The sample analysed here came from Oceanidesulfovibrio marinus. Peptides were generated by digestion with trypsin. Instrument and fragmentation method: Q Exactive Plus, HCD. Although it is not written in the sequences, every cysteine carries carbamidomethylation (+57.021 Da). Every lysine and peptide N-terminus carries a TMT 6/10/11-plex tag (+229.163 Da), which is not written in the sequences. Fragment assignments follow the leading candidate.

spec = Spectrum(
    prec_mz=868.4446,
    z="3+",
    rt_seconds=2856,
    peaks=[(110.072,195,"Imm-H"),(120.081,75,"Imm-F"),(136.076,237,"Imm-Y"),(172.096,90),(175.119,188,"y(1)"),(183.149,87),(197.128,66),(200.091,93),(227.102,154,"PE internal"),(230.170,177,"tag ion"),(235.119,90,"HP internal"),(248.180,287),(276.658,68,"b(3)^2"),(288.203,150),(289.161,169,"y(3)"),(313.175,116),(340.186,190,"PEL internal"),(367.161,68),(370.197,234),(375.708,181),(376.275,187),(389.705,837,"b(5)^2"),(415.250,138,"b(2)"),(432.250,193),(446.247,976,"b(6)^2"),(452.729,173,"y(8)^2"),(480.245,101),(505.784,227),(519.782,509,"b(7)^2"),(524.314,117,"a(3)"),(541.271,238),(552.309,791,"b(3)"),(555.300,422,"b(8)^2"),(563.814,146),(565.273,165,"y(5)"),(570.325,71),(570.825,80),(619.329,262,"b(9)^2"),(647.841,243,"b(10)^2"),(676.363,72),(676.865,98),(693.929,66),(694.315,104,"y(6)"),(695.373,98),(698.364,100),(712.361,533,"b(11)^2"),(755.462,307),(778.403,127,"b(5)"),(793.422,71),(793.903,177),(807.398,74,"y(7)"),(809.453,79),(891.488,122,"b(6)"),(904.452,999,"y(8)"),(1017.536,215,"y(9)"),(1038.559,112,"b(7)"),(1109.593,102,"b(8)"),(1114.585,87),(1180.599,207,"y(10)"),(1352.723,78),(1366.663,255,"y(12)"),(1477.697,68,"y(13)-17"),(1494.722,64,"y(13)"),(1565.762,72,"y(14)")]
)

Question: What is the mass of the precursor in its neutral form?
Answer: 2602.312 Da = 3 × (m/z − 1.00728).

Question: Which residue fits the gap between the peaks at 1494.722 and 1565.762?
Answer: Gap: 71.040 | Match: alanine (A) | Residue mass: 71.037

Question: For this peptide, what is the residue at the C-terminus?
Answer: Arginine, R.

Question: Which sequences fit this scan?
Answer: NAHPELFAQGEYLPLEFEGGR [99%]

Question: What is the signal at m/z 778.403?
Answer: What appears at m/z 778.403 is b(5), namely the first 5 residues (NAHPE), charge 1+.

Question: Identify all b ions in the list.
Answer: b2, b3, b5, b6, b7, b8, b9, b10 and b11.

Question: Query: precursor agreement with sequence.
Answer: m/z calculated: 868.4412. Resulting error: +3.9 ppm.

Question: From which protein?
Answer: Malto-oligosyltrehalose synthase (treY, A0ABX6NFD4), residues 828 to 848.